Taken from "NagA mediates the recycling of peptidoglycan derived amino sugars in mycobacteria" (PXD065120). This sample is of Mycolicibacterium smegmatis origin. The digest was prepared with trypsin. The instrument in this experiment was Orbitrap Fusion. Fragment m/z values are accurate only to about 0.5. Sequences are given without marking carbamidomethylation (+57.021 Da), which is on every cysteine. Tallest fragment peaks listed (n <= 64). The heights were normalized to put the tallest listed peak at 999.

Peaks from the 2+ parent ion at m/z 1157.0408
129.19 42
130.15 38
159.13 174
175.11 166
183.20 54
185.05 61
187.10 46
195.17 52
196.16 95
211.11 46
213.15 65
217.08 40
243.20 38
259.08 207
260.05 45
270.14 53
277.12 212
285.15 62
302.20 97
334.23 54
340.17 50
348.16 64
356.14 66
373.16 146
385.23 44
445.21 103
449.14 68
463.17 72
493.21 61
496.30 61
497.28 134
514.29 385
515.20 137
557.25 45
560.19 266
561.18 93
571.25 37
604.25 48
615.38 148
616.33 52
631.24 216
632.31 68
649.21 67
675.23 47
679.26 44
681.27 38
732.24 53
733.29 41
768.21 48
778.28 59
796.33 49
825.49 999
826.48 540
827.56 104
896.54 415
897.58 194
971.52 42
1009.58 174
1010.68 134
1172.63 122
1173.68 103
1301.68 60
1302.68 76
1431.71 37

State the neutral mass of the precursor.
2312.067 Da, found by subtracting 1.00728 from the m/z and multiplying the difference by 2.

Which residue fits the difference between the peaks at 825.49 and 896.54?
The spacing of 71.05 matches alanine (A), whose residue mass is 71.04.

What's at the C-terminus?
R (arginine).

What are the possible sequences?
* EM(+15.99)WDAFSEEYLAPITPLER	confident

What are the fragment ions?
175.11 y1, 514.29 y4, 615.38 y5, 825.49 y7, 896.54 y8, 1009.58 y9, 1172.63 y10, 1301.68 y11, 277.12 b2, 463.17 b3, 649.21 b5, 796.33 b6, 497.28 y4-NH3, 259.08 b2-H2O, 445.21 b3-H2O, 560.19 b4-H2O, 631.24 b5-H2O, 778.28 b6-H2O, 768.21 a6, 159.13 immonium W, 515.20 y4 isotope, 561.18 b4-H2O isotope, 616.33 y5 isotope, 632.31 b5-H2O isotope, 826.48 y7 isotope, 897.58 y8 isotope, 1010.68 y9 isotope, 1173.68 y10 isotope

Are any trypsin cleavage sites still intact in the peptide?
Missed sites: 0.

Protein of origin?
2-isopropylmalate synthase (leuA, I7GGA0), residues 474 to 492.

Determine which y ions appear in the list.
y1, y4, y5, y7, y8, y9, y10 and y11.